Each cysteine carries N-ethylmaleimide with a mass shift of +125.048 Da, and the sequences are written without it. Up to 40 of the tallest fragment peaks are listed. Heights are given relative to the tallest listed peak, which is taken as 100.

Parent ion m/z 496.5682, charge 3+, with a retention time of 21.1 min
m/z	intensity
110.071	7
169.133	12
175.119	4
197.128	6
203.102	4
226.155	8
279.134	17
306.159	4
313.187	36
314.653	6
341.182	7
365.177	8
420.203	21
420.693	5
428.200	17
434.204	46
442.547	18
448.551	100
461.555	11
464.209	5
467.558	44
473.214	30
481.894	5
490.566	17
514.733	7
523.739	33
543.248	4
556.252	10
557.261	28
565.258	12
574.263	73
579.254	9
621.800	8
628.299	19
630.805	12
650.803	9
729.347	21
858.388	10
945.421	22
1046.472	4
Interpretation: SGT(-18.01)LTTSETAHNMR
Confidence: 45%
Close rivals: S(-18.01)GTLTTSETAHNMR [25%]; SGTLT(-18.01)TSETAHNMR [10%]
The fragments leave the site open.
Peak assignments (top candidate): y1 (175.119), y2 (306.159), y3 (420.203), y4 (557.261), y4^2 (279.134), y5 (628.299), y5^2 (314.653), y6 (729.347), y6^2 (365.177), y7 (858.388), y8 (945.421), y8^2 (473.214), y9 (1046.472), y9^2 (523.739), y10^2 (574.263), y11^2 (630.805), y12^3 (448.551), y13^3 (467.558), b4 (341.182), y7-18^2 (420.693), y8-18^2 (464.209), y9-18^2 (514.733), y10-18^2 (565.258), y11-18^2 (621.800), a4 (313.187), p-18^3 (490.566), internal T(-18.01)L-28 (169.133), internal T(-18.01)L (197.128), internal TT (203.102), imm(H) (110.071)

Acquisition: The study covers Yarrowia lipolytica and Rhodotorula toruloides. Experimental condition: strain: IFO0880; material: cells; method: label-free data-dependent acquisition, Orbitrap Fusion Lumos. Cleavage enzyme: trypsin. Fragment ions were generated by HCD.